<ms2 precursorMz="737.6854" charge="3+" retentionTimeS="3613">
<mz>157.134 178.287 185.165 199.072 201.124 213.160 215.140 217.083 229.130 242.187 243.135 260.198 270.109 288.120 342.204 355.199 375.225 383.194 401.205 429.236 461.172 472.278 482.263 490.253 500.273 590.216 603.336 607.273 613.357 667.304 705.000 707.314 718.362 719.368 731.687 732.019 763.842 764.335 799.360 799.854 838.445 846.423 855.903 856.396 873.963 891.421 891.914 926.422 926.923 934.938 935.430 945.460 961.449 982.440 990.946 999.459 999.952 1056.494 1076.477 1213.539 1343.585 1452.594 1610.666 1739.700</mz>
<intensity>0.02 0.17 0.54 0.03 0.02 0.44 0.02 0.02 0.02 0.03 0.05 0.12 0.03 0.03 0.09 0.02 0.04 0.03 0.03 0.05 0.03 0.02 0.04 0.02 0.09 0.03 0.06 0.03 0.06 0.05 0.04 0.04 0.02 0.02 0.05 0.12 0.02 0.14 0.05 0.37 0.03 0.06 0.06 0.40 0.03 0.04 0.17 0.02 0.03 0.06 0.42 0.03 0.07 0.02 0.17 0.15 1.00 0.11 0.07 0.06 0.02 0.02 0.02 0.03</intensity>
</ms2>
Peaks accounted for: y2 260.20; y3 375.23; y4 490.25; y5 603.34; y6 718.36; y8 846.42; y9 961.45; y10 1076.48; y11 1213.54; y11^2 607.27; y13^2 707.31; y14^2 764.34; y15^2 799.85; y16^2 856.40; y17^2 891.91; y18^2 935.43; y19^2 999.95; y20^2 1056.49; b2 213.16; b3 342.20; b4 429.24; b5 500.27; b6 613.36; y2-H2O 242.19; y18-H2O^2 926.42; y18-NH3^2 926.92; y19-H2O^2 990.95; b5-H2O 482.26; a2 185.17; a5 472.28; prec-H2O^3 731.69; prec-NH3^3 732.02; internal ES-H2O 199.07; internal LE-CO 215.14; internal ES 217.08; internal LE 243.14; internal ESA-H2O 270.11; internal ESA 288.12; internal LESA 401.21
Potential peptides: {"VLESAIANAEHN(+0.98)DGADIDDLK": "secure"}
Mods: deamidation on N12; Backbone bonds with an ion: 17 of 20; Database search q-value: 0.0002; From protein: Large ribosomal subunit protein uL22 (rplV, P61177); Location: 50-70; Neutral mass: 2210.034 Da

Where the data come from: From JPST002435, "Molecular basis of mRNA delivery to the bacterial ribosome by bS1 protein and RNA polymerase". Sample species: Escherichia coli. Sample details: fraction: peptide SEC fraction 9. Digestion of the proteins employed trypsin. Fragmentation by HCD; spectra measured on Orbitrap Fusion Lumos.